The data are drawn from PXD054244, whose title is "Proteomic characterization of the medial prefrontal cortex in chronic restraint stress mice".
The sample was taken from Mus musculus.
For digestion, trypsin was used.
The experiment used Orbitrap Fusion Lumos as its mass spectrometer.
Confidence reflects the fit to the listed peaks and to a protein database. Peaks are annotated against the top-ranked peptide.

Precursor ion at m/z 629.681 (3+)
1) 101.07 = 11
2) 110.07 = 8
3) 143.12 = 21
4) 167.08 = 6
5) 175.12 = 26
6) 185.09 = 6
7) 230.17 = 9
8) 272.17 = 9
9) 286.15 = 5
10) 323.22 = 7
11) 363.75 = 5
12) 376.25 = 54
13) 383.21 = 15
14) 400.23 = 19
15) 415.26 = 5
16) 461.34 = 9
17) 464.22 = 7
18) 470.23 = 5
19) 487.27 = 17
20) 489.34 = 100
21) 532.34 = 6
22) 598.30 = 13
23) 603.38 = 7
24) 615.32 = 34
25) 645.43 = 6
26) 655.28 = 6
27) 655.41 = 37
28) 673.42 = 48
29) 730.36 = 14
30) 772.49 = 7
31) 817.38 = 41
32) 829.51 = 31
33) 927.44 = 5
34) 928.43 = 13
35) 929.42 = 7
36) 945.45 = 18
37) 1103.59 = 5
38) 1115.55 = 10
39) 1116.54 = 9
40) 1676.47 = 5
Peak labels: 175.12 y1 +R, 400.23 y3 +PQ, 487.27 y4 +S, 615.32 y5 +Q, 730.36 y6 +D, 817.38 y7 +S, 945.45 y8 +Q, 1115.55 y10 +GL, 376.25 b1 +(tmtpro)-A, 489.34 b2 +L, 673.42 b4 +PS, 772.49 b5 +V, 829.51 b6 +G, 286.15 y2-17, 383.21 y3-17, 470.23 y4-17, 598.30 y5-17, 927.44 y8-18, 464.22 y8-18(2+), 655.41 b4-18, 461.34 a2, 645.43 a4, 167.08 internal-PS-18, 185.09 internal-PS, 101.07 imm. Q
Plausible peptides:
* (tmtpro)-ALPSVGLQSDQSPQR, probability 0.99
Mods: a TMTpro tag on the N-terminus | Molecular formula: C74[13C]7H136N22[15N]2O27 | Bonds covered: 12 of 14 | Residues the ladder does not order: P3-S4, P13-Q14